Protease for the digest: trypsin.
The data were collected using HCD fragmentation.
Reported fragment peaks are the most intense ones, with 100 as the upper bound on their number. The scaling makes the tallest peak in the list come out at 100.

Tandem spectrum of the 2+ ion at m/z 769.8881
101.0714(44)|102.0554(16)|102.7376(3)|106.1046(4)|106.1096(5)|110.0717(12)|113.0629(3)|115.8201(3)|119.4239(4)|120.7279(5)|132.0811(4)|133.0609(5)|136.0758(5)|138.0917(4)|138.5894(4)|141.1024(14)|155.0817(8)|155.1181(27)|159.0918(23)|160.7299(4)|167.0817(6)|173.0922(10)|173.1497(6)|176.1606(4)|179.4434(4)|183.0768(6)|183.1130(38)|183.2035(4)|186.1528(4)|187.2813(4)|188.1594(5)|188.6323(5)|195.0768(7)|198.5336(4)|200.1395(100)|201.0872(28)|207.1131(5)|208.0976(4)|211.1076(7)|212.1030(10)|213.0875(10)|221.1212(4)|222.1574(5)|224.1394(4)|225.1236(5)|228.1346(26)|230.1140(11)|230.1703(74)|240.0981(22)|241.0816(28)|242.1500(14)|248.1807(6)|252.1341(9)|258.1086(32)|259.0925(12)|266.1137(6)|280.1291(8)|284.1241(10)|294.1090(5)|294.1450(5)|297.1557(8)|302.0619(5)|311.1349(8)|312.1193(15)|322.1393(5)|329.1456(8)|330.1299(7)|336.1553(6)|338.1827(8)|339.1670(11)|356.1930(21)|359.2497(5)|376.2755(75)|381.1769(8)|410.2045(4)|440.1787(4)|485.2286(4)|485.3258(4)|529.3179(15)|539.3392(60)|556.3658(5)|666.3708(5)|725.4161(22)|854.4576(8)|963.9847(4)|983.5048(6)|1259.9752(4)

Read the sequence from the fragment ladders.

Precursor m/z 769.8881 at 2+ works out to 1537.762 Da neutral mass.

y ions, from the C-terminus, starting at water plus a proton (19.018):
y1 376.2755: +357.2577 = K(+229.16)
y2 539.3392: +163.0637 = Y
y3 725.4161: +186.0769 = W
y4 854.4576: +129.0415 = E
y5 983.5048: +129.0472 = E
MH+ - last y ion: 555.26 = residues not identified by this step

b ions read from the N-terminal end; the starting point is a proton (1.007):
b2 228.1346: +227.1273 = perhaps A + R, or L/I + N, or Q + V (order unknown)
b3 356.1930: +128.0584 = Q

Between the cleavages of b 356.1930 and y 983.5048, by the precursor mass: 200.08 = perhaps A + E (order unknown)

Reading, N- to C-terminus: [227.1273]Q[200.08]EEWYK[+229.1629] (unresolved stretches are given as masses).

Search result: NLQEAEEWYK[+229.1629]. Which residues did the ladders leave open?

Gap 227.1273 -> NL (227.127)
Gap 200.08 -> EA (200.080)
The whole peptide comes to 1537.762 Da, against 1537.762 measured.

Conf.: almost certain, 99%
Fragment assignments: imm Q at 101.0714, imm E at 102.0554, imm Y at 136.0758, imm W at 159.0918, a2 at 200.1395, b2-NH3 at 211.1076, b2 at 228.1346, intact tag at 230.1703, int(QEA-H2O) at 311.1349, int(EAE-H2O) at 312.1193, int(QEA) at 329.1456, int(EAE) at 330.1299, b3-H2O at 338.1827, b3-NH3 at 339.1670, b3 at 356.1930, y1-NH3 at 359.2497, y1 at 376.2755, y2 at 539.3392, y3 at 725.4161, y4 at 854.4576, y5 at 983.5048